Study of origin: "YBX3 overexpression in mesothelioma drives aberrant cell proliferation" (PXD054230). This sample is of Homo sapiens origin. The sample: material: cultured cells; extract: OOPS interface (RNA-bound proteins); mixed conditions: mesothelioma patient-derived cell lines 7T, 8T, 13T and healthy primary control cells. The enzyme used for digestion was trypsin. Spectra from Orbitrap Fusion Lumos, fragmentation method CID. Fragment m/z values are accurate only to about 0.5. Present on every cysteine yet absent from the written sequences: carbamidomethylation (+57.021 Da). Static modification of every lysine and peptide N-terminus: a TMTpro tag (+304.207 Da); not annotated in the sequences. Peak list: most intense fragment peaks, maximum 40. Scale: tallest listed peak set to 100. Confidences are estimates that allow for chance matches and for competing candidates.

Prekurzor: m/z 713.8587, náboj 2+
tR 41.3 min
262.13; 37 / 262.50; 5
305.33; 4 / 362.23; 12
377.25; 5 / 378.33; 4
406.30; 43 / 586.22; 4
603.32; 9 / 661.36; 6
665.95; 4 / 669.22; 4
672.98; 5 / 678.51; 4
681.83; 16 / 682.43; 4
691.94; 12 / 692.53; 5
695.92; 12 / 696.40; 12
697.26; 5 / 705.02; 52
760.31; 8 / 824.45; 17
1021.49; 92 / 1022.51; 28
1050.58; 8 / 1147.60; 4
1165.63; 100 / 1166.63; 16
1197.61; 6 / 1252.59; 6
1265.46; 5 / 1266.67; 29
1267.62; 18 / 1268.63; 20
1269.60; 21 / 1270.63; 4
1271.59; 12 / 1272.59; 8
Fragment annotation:
* 262.13 = y2
* 377.25 = y3
* 603.32 = y5
* 1021.49 = y9
* 406.30 = b1
* 661.36 = b4
* 824.45 = b5
* 1050.58 = b7
* 1165.63 = b8
* 1252.59 = b9
* 586.22 = y5-NH3
* 1147.60 = b8-H2O
* 705.02 = p-H2O^2
* 1022.51 = y9 M+1
* 1166.63 = b8 M+1
Best match: TPGTYPEDSR
P(correct): 0.99
Mods: only the fixed ones | Calculated mass: 1425.7061 Da | Mass error: -2.3 ppm | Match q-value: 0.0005 | Species: Homo sapiens | Observed mass: 1425.703 Da